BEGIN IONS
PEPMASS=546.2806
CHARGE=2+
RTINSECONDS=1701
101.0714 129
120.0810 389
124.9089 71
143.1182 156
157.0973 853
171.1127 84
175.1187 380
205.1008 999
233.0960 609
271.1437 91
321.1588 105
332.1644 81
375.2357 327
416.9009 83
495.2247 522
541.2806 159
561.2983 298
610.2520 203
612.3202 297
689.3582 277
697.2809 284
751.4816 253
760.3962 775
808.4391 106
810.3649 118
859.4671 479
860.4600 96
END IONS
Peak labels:
175.1187	y1
375.2357	y3
561.2983	y5
689.3582	y6
760.3962	y7
859.4671	y8
233.0960	b2
332.1644	b3
205.1008	a2
143.1182	internal VA-CO
171.1127	internal VA
101.0714	Q immonium
Putative IDs: {"TMVAQADSLR": "confident"}
PTMs: none
Monoisotopic mass: 1090.5441 Da
Mass error: +2.3 ppm
Share of listed intensity explained: 56%
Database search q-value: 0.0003
Precursor neutral mass: 1090.547 Da

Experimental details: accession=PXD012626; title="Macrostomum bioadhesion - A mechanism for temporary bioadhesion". Sample from Macrostomum lignano. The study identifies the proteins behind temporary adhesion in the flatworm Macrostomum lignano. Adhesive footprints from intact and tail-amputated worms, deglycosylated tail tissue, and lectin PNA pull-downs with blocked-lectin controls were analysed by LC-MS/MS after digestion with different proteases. Experimental condition: strain: DV1; material: tail tissue; extract: deglycosylated. The peptides come from proteins digested with trypsin. MS2 spectra: HCD, acquired on Q Exactive.